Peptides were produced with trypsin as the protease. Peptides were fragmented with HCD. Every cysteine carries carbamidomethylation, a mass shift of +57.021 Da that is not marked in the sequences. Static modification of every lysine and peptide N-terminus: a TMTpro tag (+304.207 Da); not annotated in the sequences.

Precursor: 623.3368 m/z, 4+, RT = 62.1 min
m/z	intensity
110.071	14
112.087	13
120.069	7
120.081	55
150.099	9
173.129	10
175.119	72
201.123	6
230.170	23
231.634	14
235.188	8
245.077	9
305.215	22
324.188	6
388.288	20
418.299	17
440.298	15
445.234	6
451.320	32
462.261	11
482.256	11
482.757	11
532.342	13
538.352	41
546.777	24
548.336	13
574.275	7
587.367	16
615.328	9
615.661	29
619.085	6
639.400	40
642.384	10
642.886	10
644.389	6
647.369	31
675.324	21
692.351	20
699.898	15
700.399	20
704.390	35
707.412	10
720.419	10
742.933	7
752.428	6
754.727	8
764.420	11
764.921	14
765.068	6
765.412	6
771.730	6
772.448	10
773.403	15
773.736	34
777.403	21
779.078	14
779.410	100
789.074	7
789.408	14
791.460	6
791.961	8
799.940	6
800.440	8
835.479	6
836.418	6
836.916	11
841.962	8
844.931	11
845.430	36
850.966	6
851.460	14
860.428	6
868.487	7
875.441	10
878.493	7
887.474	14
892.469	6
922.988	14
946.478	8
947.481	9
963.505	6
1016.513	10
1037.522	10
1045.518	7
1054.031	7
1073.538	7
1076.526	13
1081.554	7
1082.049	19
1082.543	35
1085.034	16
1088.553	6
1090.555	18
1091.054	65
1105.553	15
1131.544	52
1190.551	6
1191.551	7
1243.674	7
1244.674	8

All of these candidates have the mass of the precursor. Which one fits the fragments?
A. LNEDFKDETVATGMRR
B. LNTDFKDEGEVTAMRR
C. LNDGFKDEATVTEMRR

Result: C, LNDGFKDEATVTEMRR.

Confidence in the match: high
Peak assignments: 175.119 (y1); 462.261 (y3); 231.634 (y3++); 692.351 (y5); 892.469 (y7); 963.505 (y8); 482.256 (y8++); 546.777 (y9++); 615.328 (y13+++); 418.299 (b1); 532.342 (b2); 647.369 (b3); 704.390 (b4); 851.460 (b5); 642.384 (b6++); 699.898 (b7++); 764.420 (b8++); 799.940 (b9++); 445.234 (y3-NH3); 574.275 (y4-NH3); 675.324 (y5-NH3); 773.403 (y6-H2O); 875.441 (y7-NH3); 946.478 (y8-NH3); 1190.551 (y10-NH3); 619.085 (precursor-NH3++++); 752.428 (internal DGFK); 112.087 (imm R-NH3); 120.081 (imm F); 305.215 (whole tag); 482.757 (y8++ 13C); 642.886 (b6++ 13C); 700.399 (b7++ 13C); 764.921 (b8++ 13C); 800.440 (b9++ 13C); 947.481 (y8-NH3 13C); 1191.551 (y10-NH3 13C)